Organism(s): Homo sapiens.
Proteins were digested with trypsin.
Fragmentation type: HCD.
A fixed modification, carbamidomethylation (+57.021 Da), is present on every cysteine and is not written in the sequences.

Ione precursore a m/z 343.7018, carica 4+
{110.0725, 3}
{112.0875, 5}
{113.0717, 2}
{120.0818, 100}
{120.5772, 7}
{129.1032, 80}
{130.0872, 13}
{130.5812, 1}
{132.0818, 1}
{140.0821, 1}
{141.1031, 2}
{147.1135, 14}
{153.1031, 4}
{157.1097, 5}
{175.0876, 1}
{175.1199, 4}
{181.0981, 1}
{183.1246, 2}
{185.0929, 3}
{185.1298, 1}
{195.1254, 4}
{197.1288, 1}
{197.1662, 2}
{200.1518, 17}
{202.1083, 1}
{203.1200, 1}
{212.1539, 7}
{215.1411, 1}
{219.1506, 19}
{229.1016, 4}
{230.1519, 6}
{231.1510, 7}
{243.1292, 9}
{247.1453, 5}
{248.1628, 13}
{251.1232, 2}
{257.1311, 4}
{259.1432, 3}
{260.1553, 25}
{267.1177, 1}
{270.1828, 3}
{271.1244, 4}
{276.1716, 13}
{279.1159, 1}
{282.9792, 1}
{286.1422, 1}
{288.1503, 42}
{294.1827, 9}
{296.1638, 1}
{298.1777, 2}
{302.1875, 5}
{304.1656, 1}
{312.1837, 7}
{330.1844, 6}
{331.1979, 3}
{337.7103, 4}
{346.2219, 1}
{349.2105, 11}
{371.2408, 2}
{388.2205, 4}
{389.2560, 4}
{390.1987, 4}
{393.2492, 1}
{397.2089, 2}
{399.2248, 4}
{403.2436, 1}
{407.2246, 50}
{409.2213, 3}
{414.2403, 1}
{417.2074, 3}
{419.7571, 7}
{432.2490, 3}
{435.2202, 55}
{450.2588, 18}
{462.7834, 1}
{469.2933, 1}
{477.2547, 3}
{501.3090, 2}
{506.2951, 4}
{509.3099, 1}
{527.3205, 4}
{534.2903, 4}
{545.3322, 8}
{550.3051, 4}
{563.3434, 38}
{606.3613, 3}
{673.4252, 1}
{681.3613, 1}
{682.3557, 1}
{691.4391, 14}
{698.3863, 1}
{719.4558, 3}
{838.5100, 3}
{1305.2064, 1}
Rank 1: RMFVFKITTTK
ID confidence: firm
Chemical formula: C64H106N16O15S
Calculated mass: 1370.7744 Da
Precursor mass error: +2.7 ppm
Explained intensity: 77%
Bond coverage: 9 of 10
Organism: Homo sapiens
Residues whose order the peaks leave open: R1-M2
Ion assignments: 112.09 immonium R-NH3 | 120.08 immonium F | 129.10 y1-H2O | 130.09 y1-NH3 | 147.11 y1 | 197.13 int(IT-H2O) | 215.14 int(IT) | 219.15 int(FV-CO) | 230.15 y2-H2O | 231.15 y6+++ | 247.15 int(FV) | 248.16 y2 | 251.12 int(MF-CO) | 260.16 a2 | 271.12 b2-NH3 | 276.17 int(FK) | 279.12 int(MF) | 288.15 b2 | 331.20 y3-H2O | 337.71 y6-NH3++ | 346.22 y6++ | 349.21 y3 | 389.26 int(FKI) | 407.22 a3 | 417.21 b3-H2O | 419.76 y7++ | 432.25 y4-H2O | 435.22 b3 | 450.26 y4 | 469.29 y8++ | 506.30 a4 | 534.29 b4 | 545.33 y5-H2O | 563.34 y5 | 673.43 y6-H2O | 681.36 b5 | 691.44 y6 | 838.51 y7